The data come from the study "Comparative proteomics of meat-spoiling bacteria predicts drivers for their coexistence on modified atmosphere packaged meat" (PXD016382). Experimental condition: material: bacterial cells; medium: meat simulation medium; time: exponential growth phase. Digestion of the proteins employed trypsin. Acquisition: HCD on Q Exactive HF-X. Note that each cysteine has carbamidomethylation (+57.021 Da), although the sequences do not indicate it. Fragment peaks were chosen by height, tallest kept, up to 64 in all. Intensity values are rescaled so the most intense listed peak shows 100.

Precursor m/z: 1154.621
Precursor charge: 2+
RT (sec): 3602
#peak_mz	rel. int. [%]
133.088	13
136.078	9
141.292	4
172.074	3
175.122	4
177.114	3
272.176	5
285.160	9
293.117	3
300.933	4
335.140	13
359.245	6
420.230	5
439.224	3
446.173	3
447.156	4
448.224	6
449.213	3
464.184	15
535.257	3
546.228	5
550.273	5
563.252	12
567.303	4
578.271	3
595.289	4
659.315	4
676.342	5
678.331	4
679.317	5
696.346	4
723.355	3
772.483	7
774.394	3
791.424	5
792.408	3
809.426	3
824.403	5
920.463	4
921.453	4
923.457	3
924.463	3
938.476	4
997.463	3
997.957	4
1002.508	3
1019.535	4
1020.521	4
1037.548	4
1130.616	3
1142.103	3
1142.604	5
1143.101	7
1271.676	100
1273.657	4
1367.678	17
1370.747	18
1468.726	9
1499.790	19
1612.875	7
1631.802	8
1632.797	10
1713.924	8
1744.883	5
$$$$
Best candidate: GLNYFTIEVPSAEDTQAIALR
Assignment confidence: good
PTMs: none | Chemical formula: C103H162N26O34 | Theoretical neutral mass: 2307.1747 Da | Residues whose order the peaks leave open: G1-N3, P10-D14, T15-I18, A19-L20
Ion assignments: 1271.676 = y12, 1499.790 = y14, 1370.747 = y13, 285.160 = b3, 136.078 = imm. Y, 1713.924 = y16, 772.483 = y7, 1612.875 = y15, 448.224 = b4, 359.245 = y3, 420.230 = a4, 791.424 = b7-18, 679.317 = b6-17, 938.476 = b8, 1019.535 = b9-18, 1037.548 = b9, 678.331 = b6-18, 696.346 = b6, 921.453 = b8-17, 1020.521 = b9-17, 175.122 = y1, 567.303 = a5, 920.463 = b8-18, 595.289 = b5, 578.271 = b5-17, 792.408 = b7-17, 809.426 = b7